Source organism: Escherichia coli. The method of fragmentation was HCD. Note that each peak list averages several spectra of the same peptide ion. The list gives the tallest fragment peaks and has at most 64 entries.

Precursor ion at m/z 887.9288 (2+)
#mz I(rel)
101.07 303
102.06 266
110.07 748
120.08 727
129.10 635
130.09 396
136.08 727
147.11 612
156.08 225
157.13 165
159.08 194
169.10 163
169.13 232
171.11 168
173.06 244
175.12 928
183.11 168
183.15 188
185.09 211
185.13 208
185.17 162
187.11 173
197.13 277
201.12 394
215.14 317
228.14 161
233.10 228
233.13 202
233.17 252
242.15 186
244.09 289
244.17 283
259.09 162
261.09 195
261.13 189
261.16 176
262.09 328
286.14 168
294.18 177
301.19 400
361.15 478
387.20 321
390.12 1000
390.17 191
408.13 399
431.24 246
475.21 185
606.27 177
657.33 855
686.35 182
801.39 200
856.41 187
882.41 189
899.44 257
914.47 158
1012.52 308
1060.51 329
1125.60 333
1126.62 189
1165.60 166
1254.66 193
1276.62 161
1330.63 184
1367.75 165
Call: EMM(ox)LELINQPEHFK
Confidence: very strong
PTMs: oxidation on M3 | Intensity explained: 45% | Bonds covered: 10 of 13 | Stretches of unproven order: E1-M2, N8-Q9, P10-E11
Identified fragments: immonium Q at 101.07, a(1) at 102.06, immonium H at 110.07, immonium F at 120.08, y(1)-H2O at 129.10, y(1)-NH3 at 130.09, y(1) at 147.11, a(2) at 233.10, b(2) at 261.09, y(2) at 294.18, b(3)-H2O at 390.12, M(ox)LE internal at 390.17, b(3) at 408.13, y(3) at 431.24, y(5) at 657.33, y(7)-NH3 at 882.41, y(7) at 899.44, y(8) at 1012.52, y(9) at 1125.60, y(9) iso1 at 1126.62, y(10) at 1254.66, y(11) at 1367.75